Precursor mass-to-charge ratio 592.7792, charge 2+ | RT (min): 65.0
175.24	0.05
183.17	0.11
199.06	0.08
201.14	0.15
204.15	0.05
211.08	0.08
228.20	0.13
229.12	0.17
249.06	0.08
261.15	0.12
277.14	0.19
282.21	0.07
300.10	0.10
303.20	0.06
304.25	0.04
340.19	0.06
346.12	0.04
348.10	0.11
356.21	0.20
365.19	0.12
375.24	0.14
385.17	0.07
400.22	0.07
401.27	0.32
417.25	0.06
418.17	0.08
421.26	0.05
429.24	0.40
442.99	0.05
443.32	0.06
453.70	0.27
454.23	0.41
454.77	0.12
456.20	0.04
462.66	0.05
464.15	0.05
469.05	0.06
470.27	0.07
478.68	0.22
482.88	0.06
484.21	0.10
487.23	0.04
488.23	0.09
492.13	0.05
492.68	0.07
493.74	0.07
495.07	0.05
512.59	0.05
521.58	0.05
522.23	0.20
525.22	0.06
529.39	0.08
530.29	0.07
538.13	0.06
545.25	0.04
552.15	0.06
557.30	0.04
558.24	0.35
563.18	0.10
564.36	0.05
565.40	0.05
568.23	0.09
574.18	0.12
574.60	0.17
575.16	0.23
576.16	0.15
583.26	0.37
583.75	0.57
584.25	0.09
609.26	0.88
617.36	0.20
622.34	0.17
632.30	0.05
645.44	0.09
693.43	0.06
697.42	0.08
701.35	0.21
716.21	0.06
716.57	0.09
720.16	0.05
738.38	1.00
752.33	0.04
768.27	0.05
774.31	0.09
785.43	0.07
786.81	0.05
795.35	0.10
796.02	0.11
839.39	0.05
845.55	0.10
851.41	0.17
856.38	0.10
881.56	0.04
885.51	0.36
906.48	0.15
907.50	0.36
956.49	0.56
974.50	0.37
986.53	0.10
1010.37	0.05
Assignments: a2 = 201.14 | y2 = 204.15 | b2-H2O = 211.08 | b2 = 229.12 | y3 = 261.15 | b3-H2O = 282.21 | b3 = 300.10 | y4 = 375.24 | b4-H2O = 429.24 | y5 = 522.23 | b5-H2O = 558.24 | prec-H2O++ = 583.75 | y6 = 609.26 | y7 = 738.38 | y8 = 885.51 | b8-H2O = 906.48 | y9 = 956.49
ID: EVAFESFNGGK, almost certain
Calculated monoisotopic mass: 1183.5510 Da
Error: -6.0 ppm
Intensity explained: 38%
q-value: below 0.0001
Order not shown by the fragments: E1-V2, G10-K11

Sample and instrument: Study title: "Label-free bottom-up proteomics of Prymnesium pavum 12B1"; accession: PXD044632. The analysed material came from Prymnesium parvum. Recorded for this sample: strain: 12B1; material: lyophilized cell pellet; extract: tryptic peptides (urea/SDS lysate). The enzyme used for digestion was trypsin. Spectra were acquired by CID fragmentation; the instrument was Orbitrap Fusion. Fragments were measured at unit resolution, so match them within 0.5 m/z.